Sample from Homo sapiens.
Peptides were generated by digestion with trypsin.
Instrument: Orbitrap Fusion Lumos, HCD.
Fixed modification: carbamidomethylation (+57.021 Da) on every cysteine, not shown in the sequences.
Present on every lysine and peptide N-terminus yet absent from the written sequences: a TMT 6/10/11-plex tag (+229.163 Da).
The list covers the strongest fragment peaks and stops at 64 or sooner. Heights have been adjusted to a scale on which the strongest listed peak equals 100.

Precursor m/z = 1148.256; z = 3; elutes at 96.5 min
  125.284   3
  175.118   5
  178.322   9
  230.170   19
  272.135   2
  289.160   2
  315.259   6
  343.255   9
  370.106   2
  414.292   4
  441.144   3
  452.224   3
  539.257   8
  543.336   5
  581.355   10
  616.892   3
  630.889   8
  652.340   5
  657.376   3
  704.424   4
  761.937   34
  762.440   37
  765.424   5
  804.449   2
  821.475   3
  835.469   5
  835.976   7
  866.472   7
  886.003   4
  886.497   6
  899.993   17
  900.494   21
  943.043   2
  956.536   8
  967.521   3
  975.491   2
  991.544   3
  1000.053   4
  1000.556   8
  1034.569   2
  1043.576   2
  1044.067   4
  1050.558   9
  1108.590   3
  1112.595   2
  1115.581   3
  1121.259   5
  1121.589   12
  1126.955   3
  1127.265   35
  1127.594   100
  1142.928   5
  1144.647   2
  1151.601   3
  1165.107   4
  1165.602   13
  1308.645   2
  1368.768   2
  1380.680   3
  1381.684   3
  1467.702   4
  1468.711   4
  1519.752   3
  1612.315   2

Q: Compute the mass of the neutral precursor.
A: Applying (m/z − 1.00728) × 3 yields 3441.746 Da.

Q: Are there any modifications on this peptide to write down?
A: Yes, oxidation on M17.

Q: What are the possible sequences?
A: IAENFKVFDFELSSQDM(+15.99)TTLLSYNR (0.99)

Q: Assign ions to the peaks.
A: 175.118 y1; 230.170 cleaved tag; 272.135 y2-NH3; 289.160 y2; 315.259 a1; 343.255 b1; 414.292 b2; 452.224 y3; 539.257 y4; 543.336 b3; 581.355 b6++; 630.889 b7++; 652.340 y5; 657.376 b4; 704.424 b8++; 761.937 b9++; 762.440 b9++ iso1; 765.424 y6; 804.449 b5; 835.469 b10++; 835.976 b10++ iso1; 866.472 y7; 899.993 b11++; 900.494 b11++ iso1; 956.536 b12++; 967.521 y8; 991.544 b13-NH3++; 1000.053 b13++; 1000.556 b13++ iso1; 1034.569 b14-H2O++; 1043.576 b14++; 1050.558 y9-CH4SO; 1165.107 b16++; 1380.680 y12-CH4SO; 1381.684 y12-CH4SO iso1; 1467.702 y13-CH4SO; 1468.711 y13-CH4SO iso1